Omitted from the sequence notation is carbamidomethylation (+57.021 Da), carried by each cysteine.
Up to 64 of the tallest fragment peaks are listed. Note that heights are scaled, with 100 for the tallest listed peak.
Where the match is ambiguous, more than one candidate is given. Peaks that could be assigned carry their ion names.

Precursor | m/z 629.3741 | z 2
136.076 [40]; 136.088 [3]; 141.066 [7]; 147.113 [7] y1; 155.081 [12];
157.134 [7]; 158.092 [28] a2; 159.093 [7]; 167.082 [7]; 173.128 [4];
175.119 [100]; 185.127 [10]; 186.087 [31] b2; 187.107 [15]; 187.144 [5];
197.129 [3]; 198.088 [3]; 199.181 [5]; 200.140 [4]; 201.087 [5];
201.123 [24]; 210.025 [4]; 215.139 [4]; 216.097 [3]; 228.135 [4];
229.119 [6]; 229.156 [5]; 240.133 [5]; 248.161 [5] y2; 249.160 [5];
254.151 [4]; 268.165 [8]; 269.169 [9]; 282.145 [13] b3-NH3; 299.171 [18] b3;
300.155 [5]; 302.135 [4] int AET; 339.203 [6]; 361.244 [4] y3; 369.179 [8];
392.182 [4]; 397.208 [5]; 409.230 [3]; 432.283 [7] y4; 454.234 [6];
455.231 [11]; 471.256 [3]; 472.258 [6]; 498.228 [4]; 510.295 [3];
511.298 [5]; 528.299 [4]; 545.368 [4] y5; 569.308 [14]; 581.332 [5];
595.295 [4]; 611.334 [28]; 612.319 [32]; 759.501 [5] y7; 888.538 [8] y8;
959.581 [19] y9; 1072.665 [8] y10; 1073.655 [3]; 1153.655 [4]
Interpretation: NAIAETIIALTK (confidence 0.99)
Mods: none
Calculated monoisotopic mass: 1256.7340 Da
Explained intensity: 25%
Bonds covered: 9 of 11
Protein: E3 ubiquitin-protein ligase MYCBP2 (MYCBP2, O75592)
Location: 4197-4208
Protein's organism: Homo sapiens
Order not shown by the fragments: N1-A2, T6-I7

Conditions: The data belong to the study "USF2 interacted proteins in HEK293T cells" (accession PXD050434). The sample comes from Homo sapiens. Experimental condition: strain: HEK293T; material: cells; genotype: overexpression of GFP-USF2; treatment: GFP-Trap pull-down (bait GFP-USF2); extract: GFP-Trap eluate. The proteins underwent trypsin digestion. The instrument in this experiment was Orbitrap Exploris 240; ions were fragmented by HCD.